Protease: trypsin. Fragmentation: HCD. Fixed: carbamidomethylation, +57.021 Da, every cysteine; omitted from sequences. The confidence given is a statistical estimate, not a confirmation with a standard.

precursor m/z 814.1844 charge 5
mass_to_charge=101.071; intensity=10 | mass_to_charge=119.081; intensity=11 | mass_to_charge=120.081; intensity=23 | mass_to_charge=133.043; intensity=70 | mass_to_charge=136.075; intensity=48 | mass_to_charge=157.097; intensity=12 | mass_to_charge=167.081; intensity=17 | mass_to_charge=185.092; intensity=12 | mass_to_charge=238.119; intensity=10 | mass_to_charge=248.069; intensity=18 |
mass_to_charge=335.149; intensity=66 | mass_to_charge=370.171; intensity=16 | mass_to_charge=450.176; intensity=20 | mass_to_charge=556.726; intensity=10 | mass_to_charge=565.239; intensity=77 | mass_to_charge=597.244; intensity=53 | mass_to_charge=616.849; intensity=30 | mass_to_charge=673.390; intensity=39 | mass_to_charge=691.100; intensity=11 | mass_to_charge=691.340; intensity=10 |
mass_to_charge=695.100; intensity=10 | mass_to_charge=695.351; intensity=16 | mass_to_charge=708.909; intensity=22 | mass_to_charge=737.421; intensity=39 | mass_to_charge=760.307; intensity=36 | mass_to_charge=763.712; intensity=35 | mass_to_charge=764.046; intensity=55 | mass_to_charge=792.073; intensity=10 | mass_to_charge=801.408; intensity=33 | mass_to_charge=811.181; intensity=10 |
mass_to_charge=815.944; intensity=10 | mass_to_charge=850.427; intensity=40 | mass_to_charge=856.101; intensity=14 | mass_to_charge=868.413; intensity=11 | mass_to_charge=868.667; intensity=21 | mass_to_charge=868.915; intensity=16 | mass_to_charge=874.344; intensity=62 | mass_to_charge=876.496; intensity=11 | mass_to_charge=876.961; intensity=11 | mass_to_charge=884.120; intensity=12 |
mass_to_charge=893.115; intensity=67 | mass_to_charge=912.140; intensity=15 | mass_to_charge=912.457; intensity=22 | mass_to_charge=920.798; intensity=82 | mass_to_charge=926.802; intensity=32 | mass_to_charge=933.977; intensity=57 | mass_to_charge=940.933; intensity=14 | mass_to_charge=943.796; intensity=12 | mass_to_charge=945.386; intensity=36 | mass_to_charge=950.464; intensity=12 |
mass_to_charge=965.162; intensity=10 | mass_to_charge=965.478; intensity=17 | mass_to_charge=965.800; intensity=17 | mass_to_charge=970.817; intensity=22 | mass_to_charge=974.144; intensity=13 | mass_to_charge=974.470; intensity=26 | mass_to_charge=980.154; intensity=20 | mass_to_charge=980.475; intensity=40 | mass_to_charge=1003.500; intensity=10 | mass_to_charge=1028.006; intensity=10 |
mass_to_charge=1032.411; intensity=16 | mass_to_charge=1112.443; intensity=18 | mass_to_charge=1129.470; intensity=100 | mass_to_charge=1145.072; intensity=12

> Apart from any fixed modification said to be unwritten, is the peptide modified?
No, none to report.

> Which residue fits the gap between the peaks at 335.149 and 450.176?
The gap equals 115.027 and corresponds to aspartate (D), which has a residue mass of 115.027.

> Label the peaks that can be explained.
335.149 y2
450.176 y3
597.244 y4
760.307 y5
874.344 y6
945.386 y7
1032.411 y8
1129.470 y9
565.239 y9 2+
850.427 b7
616.849 b11 2+
673.390 b12 2+
708.909 b13 2+
737.421 b14 2+
933.977 b17 2+
1028.006 b19 2+
1145.072 b21 2+
763.712 b21 3+
801.408 b22 3+
893.115 b24 3+
926.802 b25 3+
1112.443 y9-NH3
556.726 y9-NH3 2+
157.097 internal GV
167.081 internal PS-H2O
185.092 internal PS
370.171 internal PSAN
101.071 imm Q
120.081 imm F
133.043 imm C(cam)
136.075 imm Y
764.046 b21 3+ 13C

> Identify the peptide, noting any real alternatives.
YGRRPYGVGLLIAGYDDMGPHIFQTCPSANYFDCR - 99%

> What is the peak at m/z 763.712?
Peak at m/z 763.712, assigned b21 3+: the first 21 residues (YGRRPYGVGLLIAGYDDMGPH), charge 3+.

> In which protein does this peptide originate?
Proteasome subunit alpha type-1 (PSMA1, P25786), residues 123 to 157.